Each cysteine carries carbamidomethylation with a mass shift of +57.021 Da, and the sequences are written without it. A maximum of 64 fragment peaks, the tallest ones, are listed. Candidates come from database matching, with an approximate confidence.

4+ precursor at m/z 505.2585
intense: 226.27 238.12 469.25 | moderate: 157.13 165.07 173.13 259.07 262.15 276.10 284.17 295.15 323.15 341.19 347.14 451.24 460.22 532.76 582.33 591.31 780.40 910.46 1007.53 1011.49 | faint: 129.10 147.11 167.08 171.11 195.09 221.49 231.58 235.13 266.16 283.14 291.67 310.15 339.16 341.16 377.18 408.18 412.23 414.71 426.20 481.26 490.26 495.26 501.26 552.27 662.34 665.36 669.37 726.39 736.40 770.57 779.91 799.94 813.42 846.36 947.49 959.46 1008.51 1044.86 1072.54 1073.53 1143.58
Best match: M(ox)QAILEAHTPPSGSLGAGHK
Probability correct: 0.99
Formula: C86H140N26O28S; Monoisotopic mass: 2017.0051 Da; Mass error: -0.1 ppm; Matched intensity: 49%; Backbone bonds with an ion: 14 of 19; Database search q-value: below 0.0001; Source protein: Photosystem I P700 chlorophyll a apoprotein A2 (psaB, P09144); Protein's organism: Chlamydomonas reinhardtii
Fragment annotation: y1+ +K = 147.11 | y2+ +H = 284.17 | y3+ +G = 341.19 | y4+ +A = 412.23 | y5+ +G = 469.25 | y5++ = 235.13 | y6+ +L = 582.33 | y6++ = 291.67 | y7+ +S = 669.37 | y8+ +G = 726.39 | y9+ +S = 813.42 | y10+ +P = 910.46 | y11+ +P = 1007.53 | b2+ +M(ox)Q = 276.10 | b3+ +A = 347.14 | b4+ +I = 460.22 | b9+ = 1011.49 | y1-H2O+ = 129.10 | y2-H2O+ = 266.16 | y11-H2O++ = 495.26 | b2-NH3+ = 259.07 | b3-CH4SO+ = 283.14 | b9-CH4SO+ = 947.49 | int LG = 171.11 | int GH = 195.09 | int AHT = 310.15 | int GAGH = 323.15 | int PPSG = 339.16 | int PPSGS = 426.20

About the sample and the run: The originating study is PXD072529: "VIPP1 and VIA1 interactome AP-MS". The study's record names Synechocystis sp. PCC 6803 and Chlamydomonas reinhardtii. The study identifies interaction partners of the chloroplast protein VIA1 and the thylakoid remodelling factor VIPP1, using FLAG and anti-VIPP1 co-immunoprecipitation with mass spectrometry in Chlamydomonas reinhardtii under standard and high light, in wild type and via1 backgrounds, with bead-only or untagged controls. A FLAG IP of a tagged VIA1 ortholog in Synechocystis sp. PCC 6803 tests conservation. The sample: extract: co-immunoprecipitation eluate, in-gel trypsin digest. Cleavage enzyme: trypsin. The method of fragmentation was HCD.